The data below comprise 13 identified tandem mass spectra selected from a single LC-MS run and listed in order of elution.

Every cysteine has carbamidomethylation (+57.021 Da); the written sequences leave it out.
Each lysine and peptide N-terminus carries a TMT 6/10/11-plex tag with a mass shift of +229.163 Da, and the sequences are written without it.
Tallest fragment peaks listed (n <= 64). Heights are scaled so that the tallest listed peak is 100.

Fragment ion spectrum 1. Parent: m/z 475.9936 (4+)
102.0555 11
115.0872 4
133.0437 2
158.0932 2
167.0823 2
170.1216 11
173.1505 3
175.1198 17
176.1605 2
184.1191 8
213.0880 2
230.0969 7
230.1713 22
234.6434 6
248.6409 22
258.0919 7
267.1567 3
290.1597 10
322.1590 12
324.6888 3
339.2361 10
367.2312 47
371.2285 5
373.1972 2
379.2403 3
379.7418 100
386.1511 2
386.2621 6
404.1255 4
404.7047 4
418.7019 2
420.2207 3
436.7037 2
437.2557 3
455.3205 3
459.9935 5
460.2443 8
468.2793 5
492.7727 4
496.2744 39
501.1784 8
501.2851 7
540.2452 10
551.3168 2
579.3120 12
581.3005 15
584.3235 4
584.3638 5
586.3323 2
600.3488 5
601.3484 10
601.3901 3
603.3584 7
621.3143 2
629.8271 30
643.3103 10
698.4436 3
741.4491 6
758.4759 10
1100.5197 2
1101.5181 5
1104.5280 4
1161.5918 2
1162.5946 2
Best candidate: HEM(+15.99)PCQDPKER
P(correct): 0.99
Modifications: oxidation on M3 | Molecular formula: C73[13C]8H131N21[15N]2O25S2 | Bonds covered: 8 of 10
Fragment matches: 379.7418 = y4++, 367.2312 = b1, 496.2744 = b2, 629.8271 = y8++, 230.1713 = cleaved tag, 248.6409 = b2++, 175.1198 = y1, 581.3005 = y7++, 579.3120 = b3-CH4SO, 322.1590 = b3++, 102.0555 = imm(E), 643.3103 = b3, 758.4759 = y4, 339.2361 = a1, 460.2443 = parent-CH4SO++++ 13C, 501.1784 = int PCQD, 184.1191 = b1++, 258.0919 = int PC, 230.0969 = int PC-CO, 501.2851 = y6++, 741.4491 = y4-NH3, 459.9935 = parent-CH4SO++++, 468.2793 = a2, 584.3638 = int PKE, 371.2285 = y4-NH3++, 492.7727 = y6-NH3++, 404.1255 = int CQD, 455.3205 = int PK, 437.2557 = y5++, 420.2207 = y8+++, 213.0880 = int DP, 386.1511 = int PCQ, 621.3143 = y8-NH3++, 158.0932 = y1-NH3, 133.0437 = imm(C(cam)), 1162.5946 = y7 13C, 1161.5918 = y7

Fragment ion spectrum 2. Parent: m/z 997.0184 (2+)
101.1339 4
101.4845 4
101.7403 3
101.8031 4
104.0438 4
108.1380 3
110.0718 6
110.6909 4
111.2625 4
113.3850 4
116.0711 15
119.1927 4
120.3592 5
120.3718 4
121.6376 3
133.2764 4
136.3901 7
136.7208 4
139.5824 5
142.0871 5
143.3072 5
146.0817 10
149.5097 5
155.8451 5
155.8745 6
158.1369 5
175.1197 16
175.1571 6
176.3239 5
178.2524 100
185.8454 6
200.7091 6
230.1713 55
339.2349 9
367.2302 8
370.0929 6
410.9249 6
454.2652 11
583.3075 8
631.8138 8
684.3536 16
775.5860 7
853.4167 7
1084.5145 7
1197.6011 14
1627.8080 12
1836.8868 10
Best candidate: HSETIITENYTTAQR
P(correct): 0.90
Modifications: only the fixed ones | Molecular formula: C82[13C]4H138N23[15N]O30 | Bonds covered: 6 of 14
Fragment matches: 230.1713 = cleaved tag, 175.1197 = y1, 684.3536 = b4, 454.2652 = b2, 339.2349 = a1, 367.2302 = b1, 583.3075 = b3, 853.4167 = y7, 110.0718 = imm(H)

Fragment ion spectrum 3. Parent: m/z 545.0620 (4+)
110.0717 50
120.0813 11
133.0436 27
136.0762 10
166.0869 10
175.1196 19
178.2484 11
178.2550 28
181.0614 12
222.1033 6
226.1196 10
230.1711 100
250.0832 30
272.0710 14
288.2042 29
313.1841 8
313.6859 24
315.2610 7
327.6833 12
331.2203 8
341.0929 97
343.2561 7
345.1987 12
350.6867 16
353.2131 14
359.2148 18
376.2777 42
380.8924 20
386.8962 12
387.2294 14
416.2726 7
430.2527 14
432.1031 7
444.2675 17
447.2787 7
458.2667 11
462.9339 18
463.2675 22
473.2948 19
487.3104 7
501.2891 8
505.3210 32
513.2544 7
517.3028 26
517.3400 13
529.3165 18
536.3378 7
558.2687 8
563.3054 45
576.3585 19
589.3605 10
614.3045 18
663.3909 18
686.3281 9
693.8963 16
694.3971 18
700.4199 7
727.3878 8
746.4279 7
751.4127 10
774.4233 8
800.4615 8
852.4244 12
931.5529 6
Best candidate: AFDHKTLDQSAEK
P(correct): 0.99
Modifications: only the fixed ones | Molecular formula: C88[13C]12H160N21[15N]3O29 | Bonds covered: 9 of 12
Fragment matches: 230.1711 = cleaved tag, 110.0717 = imm(H), 563.3054 = b3, 376.2777 = y1, 505.3210 = y2, 463.2675 = b8+++ 13C, 576.3585 = y3, 694.3971 = b8++ 13C, 462.9339 = b8+++, 529.3165 = b5++, 663.3909 = y4, 693.8963 = b8++, 350.6867 = b4++, 353.2131 = b5+++, 387.2294 = b6+++ 13C, 386.8962 = b6+++, 120.0813 = imm(F), 774.4233 = y5-NH3, 487.3104 = y2-H2O

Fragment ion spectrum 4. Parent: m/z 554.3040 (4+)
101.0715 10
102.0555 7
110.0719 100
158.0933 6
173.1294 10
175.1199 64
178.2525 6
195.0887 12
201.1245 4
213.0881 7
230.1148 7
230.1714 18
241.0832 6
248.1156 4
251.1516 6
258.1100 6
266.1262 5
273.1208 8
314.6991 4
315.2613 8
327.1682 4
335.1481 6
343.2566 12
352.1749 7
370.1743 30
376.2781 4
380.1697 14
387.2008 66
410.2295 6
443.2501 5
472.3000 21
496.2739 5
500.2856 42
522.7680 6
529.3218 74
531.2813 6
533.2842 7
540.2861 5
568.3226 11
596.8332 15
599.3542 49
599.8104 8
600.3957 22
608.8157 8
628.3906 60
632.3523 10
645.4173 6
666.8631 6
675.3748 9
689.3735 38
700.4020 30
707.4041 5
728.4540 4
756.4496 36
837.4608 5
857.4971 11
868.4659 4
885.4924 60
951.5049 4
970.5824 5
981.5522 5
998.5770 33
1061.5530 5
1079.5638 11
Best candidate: IEGVQELHGANHTVIPDR
P(correct): 0.99
Modifications: only the fixed ones | Molecular formula: C93[13C]4H157N28[15N]O30 | Bonds covered: 16 of 17
Fragment matches: 110.0719 = imm(H), 529.3218 = b3, 387.2008 = y3, 175.1199 = y1, 628.3906 = b4, 885.4924 = b6, 599.3542 = y5, 500.2856 = y4, 689.3735 = b11++, 756.4496 = b5, 998.5770 = b7, 370.1743 = y3-NH3, 700.4020 = y6, 600.3957 = a4, 472.3000 = b2, 230.1714 = cleaved tag, 596.8332 = b9++, 380.1697 = int HGAN, 343.2566 = b1, 195.0887 = int HG, 1079.5638 = y10, 568.3226 = b8++, 857.4971 = a6, 101.0715 = imm(Q), 173.1294 = int TV-CO, 632.3523 = b10++, 608.8157 = y11++, 273.1208 = y2-NH3, 315.2613 = a1, 599.8104 = y11-H2O++, 102.0555 = imm(E), 213.0881 = int PD, 230.1148 = int QE-CO, 251.1516 = int LH, 258.1100 = int QE, 531.2813 = y10-H2O++, 410.2295 = y7-H2O++, 158.0933 = y1-NH3, 540.2861 = y10++, 1061.5530 = y10-H2O, 970.5824 = a7, 837.4608 = y7, 266.1262 = int HGA, 981.5522 = b7-NH3, 728.4540 = a5, 868.4659 = b6-NH3, 201.1245 = int TV, 951.5049 = y8

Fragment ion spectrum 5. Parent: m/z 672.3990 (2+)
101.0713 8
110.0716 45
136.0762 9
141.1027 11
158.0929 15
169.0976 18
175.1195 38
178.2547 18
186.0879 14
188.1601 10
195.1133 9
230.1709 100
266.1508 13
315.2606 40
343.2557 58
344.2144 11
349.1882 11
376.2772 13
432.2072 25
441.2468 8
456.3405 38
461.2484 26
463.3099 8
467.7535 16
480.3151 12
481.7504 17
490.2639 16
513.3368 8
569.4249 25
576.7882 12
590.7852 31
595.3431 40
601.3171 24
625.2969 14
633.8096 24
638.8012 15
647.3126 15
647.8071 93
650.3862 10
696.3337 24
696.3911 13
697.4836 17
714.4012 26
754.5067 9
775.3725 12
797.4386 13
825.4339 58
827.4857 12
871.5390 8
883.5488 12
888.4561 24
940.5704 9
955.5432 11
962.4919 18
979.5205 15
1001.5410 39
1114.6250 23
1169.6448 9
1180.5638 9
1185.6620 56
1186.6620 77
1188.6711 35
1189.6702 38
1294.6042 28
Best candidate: LLLQGEGTAGR
P(correct): 0.99
Modifications: only the fixed ones | Molecular formula: C55[13C]4H103N16[15N]O18 | Bonds covered: 8 of 10
Fragment matches: 230.1709 = cleaved tag, 343.2557 = b1, 315.2606 = a1, 1001.5410 = y10, 175.1195 = y1, 456.3405 = b2, 461.2484 = y5, 569.4249 = b3, 888.4561 = y9, 697.4836 = b4, 647.3126 = y7, 158.0929 = y1-NH3, 775.3725 = y8, 883.5488 = b6, 754.5067 = b5, 940.5704 = b7, 101.0713 = imm(Q)

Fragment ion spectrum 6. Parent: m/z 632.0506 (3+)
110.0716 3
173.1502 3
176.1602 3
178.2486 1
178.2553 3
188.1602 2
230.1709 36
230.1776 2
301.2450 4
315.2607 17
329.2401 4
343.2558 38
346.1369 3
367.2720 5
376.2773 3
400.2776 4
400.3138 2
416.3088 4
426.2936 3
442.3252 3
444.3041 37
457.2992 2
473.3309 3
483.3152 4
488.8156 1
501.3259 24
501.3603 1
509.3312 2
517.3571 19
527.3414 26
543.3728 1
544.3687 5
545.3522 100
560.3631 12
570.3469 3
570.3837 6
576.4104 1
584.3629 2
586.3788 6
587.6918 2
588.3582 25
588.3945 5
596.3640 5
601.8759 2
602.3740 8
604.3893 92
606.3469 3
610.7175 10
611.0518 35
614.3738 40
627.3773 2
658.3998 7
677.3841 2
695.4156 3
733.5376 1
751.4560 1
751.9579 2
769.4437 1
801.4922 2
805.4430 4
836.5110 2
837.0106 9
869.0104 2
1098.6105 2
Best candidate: VLTDLM(+15.99)GADKK
P(correct): 0.90
Modifications: oxidation on M6 | Molecular formula: C75[13C]12H151N16[15N]3O24S | Bonds covered: 7 of 10
Fragment matches: 230.1709 = cleaved tag, 610.7175 = parent-CH4SO+++, 658.3998 = b4, 367.2720 = y2++, 301.2450 = a1, 329.2401 = b1, 376.2773 = y1, 442.3252 = b2, 488.8156 = y5++, 733.5376 = y2, 543.3728 = b3

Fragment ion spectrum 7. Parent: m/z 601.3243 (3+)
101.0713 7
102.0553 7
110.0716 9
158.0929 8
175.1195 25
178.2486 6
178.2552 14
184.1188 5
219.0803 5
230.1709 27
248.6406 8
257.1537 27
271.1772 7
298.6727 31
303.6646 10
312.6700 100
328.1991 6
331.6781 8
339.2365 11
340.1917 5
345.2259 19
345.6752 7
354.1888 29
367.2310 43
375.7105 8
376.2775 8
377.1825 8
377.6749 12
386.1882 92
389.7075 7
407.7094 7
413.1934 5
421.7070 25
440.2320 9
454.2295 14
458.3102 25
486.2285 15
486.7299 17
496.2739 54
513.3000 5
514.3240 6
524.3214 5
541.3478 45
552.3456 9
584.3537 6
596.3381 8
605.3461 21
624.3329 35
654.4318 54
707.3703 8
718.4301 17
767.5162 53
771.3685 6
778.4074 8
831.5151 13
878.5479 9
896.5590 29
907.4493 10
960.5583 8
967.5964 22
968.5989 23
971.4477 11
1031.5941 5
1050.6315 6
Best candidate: HEQM(+15.99)AELLM(+15.99)LGLR
P(correct): 0.99
Modifications: oxidation on M4 and oxidation on M9 | Molecular formula: C74[13C]4H133N20[15N]O23S2 | Bonds covered: 11 of 12
Fragment matches: 312.6700 = b3++, 386.1882 = b4++, 496.2739 = b2, 654.4318 = y6-CH4SO, 767.5162 = y7-CH4SO, 541.3478 = y5-CH4SO, 367.2310 = b1, 624.3329 = b3, 896.5590 = y8-CH4SO, 230.1709 = cleaved tag, 421.7070 = b5++, 458.3102 = y4, 175.1195 = y1, 968.5989 = y9-CH4SO 13C, 967.5964 = y9-CH4SO, 605.3461 = y5, 345.2259 = y3, 486.7299 = b6++ 13C, 718.4301 = y6, 486.2285 = b6++, 831.5151 = y7, 377.6749 = b4-NH3++, 339.2365 = a1, 971.4477 = b6, 907.4493 = b6-CH4SO, 303.6646 = b3-H2O++, 110.0716 = imm(H), 596.3381 = a3, 707.3703 = b4-CH4SO, 377.1825 = b4-H2O++, 248.6406 = b2++, 960.5583 = y8, 158.0929 = y1-NH3, 778.4074 = b5-CH4SO, 101.0713 = imm(Q), 102.0553 = imm(E), 271.1772 = y2-NH3, 328.1991 = y3-NH3, 771.3685 = b4, 1031.5941 = y9, 413.1934 = b5-NH3++, 219.0803 = int M(+15.99)A, 184.1188 = b1++

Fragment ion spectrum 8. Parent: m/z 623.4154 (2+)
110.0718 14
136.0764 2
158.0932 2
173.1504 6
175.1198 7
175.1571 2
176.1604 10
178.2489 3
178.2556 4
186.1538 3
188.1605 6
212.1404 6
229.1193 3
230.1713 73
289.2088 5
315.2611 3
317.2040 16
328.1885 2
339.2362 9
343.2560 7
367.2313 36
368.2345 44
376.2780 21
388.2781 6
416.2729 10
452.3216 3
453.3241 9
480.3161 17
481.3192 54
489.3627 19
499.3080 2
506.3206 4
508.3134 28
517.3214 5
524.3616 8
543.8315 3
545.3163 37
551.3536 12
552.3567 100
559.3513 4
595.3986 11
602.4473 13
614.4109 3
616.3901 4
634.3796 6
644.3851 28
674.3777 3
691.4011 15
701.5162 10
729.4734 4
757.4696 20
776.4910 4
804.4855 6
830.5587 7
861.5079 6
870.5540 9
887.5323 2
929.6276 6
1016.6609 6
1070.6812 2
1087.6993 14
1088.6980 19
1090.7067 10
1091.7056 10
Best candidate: SVEVILK
P(correct): 0.99
Modifications: only the fixed ones | Molecular formula: C52[13C]8H106N10[15N]2O15 | Bonds covered: 6 of 6
Fragment matches: 230.1713 = cleaved tag, 545.3163 = b3, 644.3851 = b4, 376.2780 = y1, 757.4696 = b5, 489.3627 = y2, 317.2040 = b1, 602.4473 = y3, 701.5162 = y4, 416.2729 = b2, 870.5540 = b6, 830.5587 = y5, 388.2781 = a2, 929.6276 = y6, 517.3214 = a3, 289.2088 = a1, 616.3901 = a4, 729.4734 = a5, 614.4109 = parent-H2O++, 328.1885 = int VEV

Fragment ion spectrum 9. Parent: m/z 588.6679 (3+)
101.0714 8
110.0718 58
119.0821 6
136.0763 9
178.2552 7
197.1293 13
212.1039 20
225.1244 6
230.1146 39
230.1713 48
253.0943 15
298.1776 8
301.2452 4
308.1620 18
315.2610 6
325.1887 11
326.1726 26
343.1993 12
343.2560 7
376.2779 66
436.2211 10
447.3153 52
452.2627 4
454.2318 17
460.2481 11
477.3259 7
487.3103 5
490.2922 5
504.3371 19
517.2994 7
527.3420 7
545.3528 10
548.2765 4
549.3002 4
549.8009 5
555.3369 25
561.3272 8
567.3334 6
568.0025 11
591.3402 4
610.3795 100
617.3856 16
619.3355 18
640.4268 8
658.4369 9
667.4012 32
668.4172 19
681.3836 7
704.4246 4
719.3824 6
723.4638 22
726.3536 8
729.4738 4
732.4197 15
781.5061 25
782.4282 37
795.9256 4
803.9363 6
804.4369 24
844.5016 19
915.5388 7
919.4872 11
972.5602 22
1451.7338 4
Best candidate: LM(+15.99)EILHDYQK
P(correct): 0.99
Modifications: oxidation on M2 | Molecular formula: C74[13C]8H132N16[15N]2O22S | Bonds covered: 9 of 9
Fragment matches: 376.2779 = y1, 110.0718 = imm(H), 230.1713 = cleaved tag, 782.4282 = y4, 667.4012 = y3, 555.3369 = b3-CH4SO, 781.5061 = b5-CH4SO, 668.4172 = b4-CH4SO, 504.3371 = y2, 619.3355 = b3, 732.4197 = b4, 460.2481 = y5++, 919.4872 = y5, 136.0763 = imm(Y), 101.0714 = imm(Q), 343.2560 = b1, 315.2610 = a1, 567.3334 = parent-CH4SO+++, 487.3103 = y2-NH3, 490.2922 = b2, 549.8009 = b7++ 13C, 591.3402 = a3, 549.3002 = b7++, 704.4246 = a4

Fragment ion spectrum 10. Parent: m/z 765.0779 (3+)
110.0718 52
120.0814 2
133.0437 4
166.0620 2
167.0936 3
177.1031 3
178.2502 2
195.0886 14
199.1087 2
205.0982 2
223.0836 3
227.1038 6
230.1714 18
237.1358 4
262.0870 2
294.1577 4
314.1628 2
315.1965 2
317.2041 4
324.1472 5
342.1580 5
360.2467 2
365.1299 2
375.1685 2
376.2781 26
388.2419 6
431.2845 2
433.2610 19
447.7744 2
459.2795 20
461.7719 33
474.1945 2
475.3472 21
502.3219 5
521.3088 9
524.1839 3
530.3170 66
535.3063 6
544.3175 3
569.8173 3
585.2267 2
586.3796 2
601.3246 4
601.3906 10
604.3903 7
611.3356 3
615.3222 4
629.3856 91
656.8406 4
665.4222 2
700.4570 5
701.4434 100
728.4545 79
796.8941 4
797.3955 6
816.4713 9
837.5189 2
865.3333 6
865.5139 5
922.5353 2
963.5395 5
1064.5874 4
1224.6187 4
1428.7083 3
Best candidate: SAAAVVHGFCTFDPEVK
P(correct): 0.99
Modifications: only the fixed ones | Molecular formula: C98[13C]8H163N23[15N]2O29S | Bonds covered: 16 of 16
Fragment matches: 701.4434 = y4, 629.3856 = b5, 728.4545 = b6, 530.3170 = b4, 110.0718 = imm(H), 461.7719 = b8++, 376.2781 = y1, 475.3472 = y2, 459.2795 = b3, 433.2610 = b7++, 230.1714 = cleaved tag, 195.0886 = int HG, 601.3906 = a5, 816.4713 = y5, 604.3903 = y3, 388.2419 = b2, 797.3955 = b13++ 13C, 227.1038 = int PE, 535.3063 = b9++, 502.3219 = a4, 865.5139 = b7, 963.5395 = y6, 700.4570 = a6, 342.1580 = int HGF, 317.2041 = b1, 1064.5874 = y7, 133.0437 = imm(C(cam)), 615.3222 = b10++, 237.1358 = int VH, 796.8941 = b13++, 294.1577 = int VHG, 1224.6187 = y8, 656.8406 = b11-H2O++, 1428.7083 = y10, 167.0936 = int HG-CO, 177.1031 = int GF-CO, 524.1839 = int CTFD, 120.0814 = imm(F), 262.0870 = int CT, 431.2845 = a3, 837.5189 = a7, 365.1299 = int GFC, 922.5353 = b8, 360.2467 = a2, 205.0982 = int GF, 586.3796 = y3-H2O, 199.1087 = int PE-CO

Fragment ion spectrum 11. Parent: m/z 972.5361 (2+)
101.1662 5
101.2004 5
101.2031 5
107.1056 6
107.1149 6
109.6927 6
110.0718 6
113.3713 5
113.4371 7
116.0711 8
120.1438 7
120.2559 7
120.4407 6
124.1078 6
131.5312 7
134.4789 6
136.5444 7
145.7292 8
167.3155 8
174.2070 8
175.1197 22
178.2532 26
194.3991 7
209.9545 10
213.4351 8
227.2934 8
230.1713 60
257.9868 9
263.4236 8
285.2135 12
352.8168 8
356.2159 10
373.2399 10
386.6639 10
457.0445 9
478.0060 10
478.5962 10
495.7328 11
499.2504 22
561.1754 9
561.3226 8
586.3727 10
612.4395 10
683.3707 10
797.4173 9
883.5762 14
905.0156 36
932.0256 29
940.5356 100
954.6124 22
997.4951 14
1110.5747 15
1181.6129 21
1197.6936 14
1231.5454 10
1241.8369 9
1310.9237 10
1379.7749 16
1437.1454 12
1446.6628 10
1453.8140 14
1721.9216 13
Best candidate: M(+15.99)NQQNEAIAILLANR
P(correct): 0.90
Modifications: oxidation on M1 | Molecular formula: C79[13C]4H143N24[15N]O26S | Bonds covered: 6 of 14
Fragment matches: 940.5356 = parent-CH4SO++, 230.1713 = cleaved tag, 954.6124 = y9, 175.1197 = y1, 1181.6129 = b9-CH4SO, 1110.5747 = b8-CH4SO, 997.4951 = b7-CH4SO, 1197.6936 = y11, 1453.8140 = y13, 883.5762 = y8, 586.3727 = y5, 683.3707 = b4-CH4SO, 797.4173 = b5-CH4SO

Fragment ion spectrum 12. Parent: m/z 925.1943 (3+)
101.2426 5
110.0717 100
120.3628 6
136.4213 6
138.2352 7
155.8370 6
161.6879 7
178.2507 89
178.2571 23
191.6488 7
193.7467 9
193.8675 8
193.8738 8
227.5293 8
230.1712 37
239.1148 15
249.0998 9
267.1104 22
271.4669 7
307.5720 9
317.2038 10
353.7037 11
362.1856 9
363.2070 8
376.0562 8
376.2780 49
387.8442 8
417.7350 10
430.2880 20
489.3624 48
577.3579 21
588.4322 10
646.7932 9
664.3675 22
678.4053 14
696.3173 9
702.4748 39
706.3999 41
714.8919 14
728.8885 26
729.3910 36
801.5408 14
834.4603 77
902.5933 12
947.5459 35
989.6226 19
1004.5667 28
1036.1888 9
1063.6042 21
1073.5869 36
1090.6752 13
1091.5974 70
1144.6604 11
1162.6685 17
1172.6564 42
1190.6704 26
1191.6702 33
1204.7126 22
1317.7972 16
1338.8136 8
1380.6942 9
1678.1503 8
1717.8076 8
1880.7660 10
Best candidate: SLFEQLGSVHELNTSTVNVLK
P(correct): 0.99
Modifications: only the fixed ones | Molecular formula: C118[13C]8H207N29[15N]2O38 | Bonds covered: 20 of 20
Fragment matches: 110.0717 = imm(H), 834.4603 = b5, 1091.5974 = b8, 376.2780 = y1, 489.3624 = y2, 1172.6564 = y19++, 706.3999 = b4, 702.4748 = y4, 230.1712 = cleaved tag, 1073.5869 = b8-H2O, 729.3910 = b11++ 13C, 947.5459 = b6, 1191.6702 = b9 13C, 1004.5667 = b7, 728.8885 = b11++, 1190.6704 = b9, 664.3675 = b10++, 1204.7126 = y9, 267.1104 = int HE, 577.3579 = b3, 1063.6042 = a8, 430.2880 = b2, 989.6226 = y7, 1162.6685 = a9, 1317.7972 = y10, 239.1148 = int HE-CO, 801.5408 = y5, 678.4053 = a4, 1090.6752 = y8, 902.5933 = y6, 317.2038 = b1, 588.4322 = y3, 249.0998 = int HE-H2O

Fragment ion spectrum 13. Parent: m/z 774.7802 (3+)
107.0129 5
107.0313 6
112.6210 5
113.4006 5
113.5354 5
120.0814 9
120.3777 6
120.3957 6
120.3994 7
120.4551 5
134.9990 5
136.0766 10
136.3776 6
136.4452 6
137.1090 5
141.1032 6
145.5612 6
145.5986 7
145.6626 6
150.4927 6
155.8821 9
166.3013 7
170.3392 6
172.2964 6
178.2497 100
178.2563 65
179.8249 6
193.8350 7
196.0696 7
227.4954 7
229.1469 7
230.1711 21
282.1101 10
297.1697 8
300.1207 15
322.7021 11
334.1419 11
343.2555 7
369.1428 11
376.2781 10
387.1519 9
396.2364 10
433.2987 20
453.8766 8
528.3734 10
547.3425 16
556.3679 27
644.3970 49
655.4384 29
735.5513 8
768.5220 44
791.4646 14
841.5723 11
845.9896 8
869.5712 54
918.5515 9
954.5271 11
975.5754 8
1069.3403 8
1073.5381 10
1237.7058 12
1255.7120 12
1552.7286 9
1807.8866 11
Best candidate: INVVLTPSDSIYFPNGK
P(correct): 0.99
Modifications: only the fixed ones | Molecular formula: C102[13C]8H174N22[15N]2O30 | Bonds covered: 12 of 16
Fragment matches: 869.5712 = b6, 644.3970 = y4, 768.5220 = b5, 655.4384 = b4, 556.3679 = b3, 230.1711 = cleaved tag, 433.2987 = y2, 547.3425 = y3, 300.1207 = int PSD, 791.4646 = y5, 1237.7058 = b10-H2O, 1255.7120 = b10, 954.5271 = y6, 322.7021 = y4++, 841.5723 = a6, 376.2781 = y1, 396.2364 = y5++, 136.0766 = imm(Y), 528.3734 = a3, 282.1101 = int PSD-H2O, 387.1519 = int PSDS, 120.0814 = imm(F), 343.2555 = b1

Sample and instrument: Taxon: Desulfitobacterium hafniense DCB-2. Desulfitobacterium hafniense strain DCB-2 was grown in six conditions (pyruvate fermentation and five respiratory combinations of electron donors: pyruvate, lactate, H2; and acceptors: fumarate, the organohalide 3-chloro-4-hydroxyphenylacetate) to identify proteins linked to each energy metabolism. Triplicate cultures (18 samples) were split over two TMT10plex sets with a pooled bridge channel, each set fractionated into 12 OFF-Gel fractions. Sample conditions: strain: DCB-2; material: cells; extract: OFF-Gel peptide fraction; fraction: 05. The digesting enzyme was trypsin. MS instrument: Orbitrap Fusion Lumos | fragmentation: HCD.